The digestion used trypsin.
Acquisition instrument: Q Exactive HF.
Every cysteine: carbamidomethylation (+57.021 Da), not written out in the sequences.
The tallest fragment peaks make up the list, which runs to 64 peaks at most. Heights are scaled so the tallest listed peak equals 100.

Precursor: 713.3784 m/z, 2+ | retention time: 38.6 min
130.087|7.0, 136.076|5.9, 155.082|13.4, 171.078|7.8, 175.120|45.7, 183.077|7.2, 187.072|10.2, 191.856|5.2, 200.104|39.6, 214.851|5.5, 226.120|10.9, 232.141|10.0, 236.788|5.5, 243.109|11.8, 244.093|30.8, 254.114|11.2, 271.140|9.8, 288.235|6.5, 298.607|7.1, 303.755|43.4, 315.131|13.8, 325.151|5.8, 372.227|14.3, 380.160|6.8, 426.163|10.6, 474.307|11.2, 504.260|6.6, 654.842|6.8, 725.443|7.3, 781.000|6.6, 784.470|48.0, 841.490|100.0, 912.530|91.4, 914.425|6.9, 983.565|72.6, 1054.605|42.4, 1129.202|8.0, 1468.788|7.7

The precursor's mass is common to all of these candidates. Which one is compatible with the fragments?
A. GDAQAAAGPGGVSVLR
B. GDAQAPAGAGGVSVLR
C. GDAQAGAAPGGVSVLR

A - GDAQAAAGPGGVSVLR. Totals of matched b and y ions: 8 for A, 5 for B and 6 for C.

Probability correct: 99%
Peaks accounted for: 175.120 y1; 474.307 y4; 784.470 y8; 841.490 y9; 912.530 y10; 983.565 y11; 1054.605 y12; 244.093 b3; 426.163 b5-17; 155.082 int GP; 187.072 int DA; 200.104 int AQ; 226.120 int AGP; 271.140 int AQA; 315.131 int DAQ